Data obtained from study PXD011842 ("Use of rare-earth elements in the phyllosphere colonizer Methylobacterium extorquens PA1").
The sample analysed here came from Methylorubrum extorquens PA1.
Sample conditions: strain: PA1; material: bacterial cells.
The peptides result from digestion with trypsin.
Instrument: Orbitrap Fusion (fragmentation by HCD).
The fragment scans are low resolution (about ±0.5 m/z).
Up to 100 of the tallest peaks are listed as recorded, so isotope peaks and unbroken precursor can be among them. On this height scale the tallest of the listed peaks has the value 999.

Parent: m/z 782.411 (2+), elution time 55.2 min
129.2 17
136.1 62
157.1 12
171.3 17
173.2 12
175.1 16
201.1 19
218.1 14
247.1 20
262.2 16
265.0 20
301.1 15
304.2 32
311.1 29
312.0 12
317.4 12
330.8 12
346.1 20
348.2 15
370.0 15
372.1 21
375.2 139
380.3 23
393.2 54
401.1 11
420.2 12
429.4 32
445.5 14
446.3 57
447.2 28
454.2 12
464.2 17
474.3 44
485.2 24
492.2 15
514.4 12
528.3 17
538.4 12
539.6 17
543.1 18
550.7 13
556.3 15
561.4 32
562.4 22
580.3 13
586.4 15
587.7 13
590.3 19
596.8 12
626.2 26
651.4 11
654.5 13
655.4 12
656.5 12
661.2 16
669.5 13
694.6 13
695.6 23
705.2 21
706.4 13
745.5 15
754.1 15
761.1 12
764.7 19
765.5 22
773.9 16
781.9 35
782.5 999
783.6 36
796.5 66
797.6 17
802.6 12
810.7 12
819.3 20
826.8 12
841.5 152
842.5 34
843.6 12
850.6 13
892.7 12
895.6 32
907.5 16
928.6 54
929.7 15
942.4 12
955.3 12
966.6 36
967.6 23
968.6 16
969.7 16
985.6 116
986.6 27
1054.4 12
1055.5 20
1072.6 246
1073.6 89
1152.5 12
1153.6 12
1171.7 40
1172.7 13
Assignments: y1 (175.1), y2 (262.2), y4 (446.3), y8 (841.5), y9 (928.6), y10 (985.6), y11 (1072.6), y12 (1171.7), b2 (129.2), b4 (393.2), y1-18 (157.1), y4-17 (429.4), b5-18 (474.3), b6-18 (561.4), a5 (464.2), b4-18 or y3 (375.2), immonium Y (136.1), y8 isotope (842.5), y9 isotope (929.7), y10 isotope (986.6), y11 isotope (1073.6)
Match: AGYTVSGSPANLALSR
Posterior probability: 0.99
Modified residues: none; Formula: C67H110N20O23; Theoretical neutral mass: 1562.8053 Da; Explained intensity: 35%; Observed mass: 1562.807 Da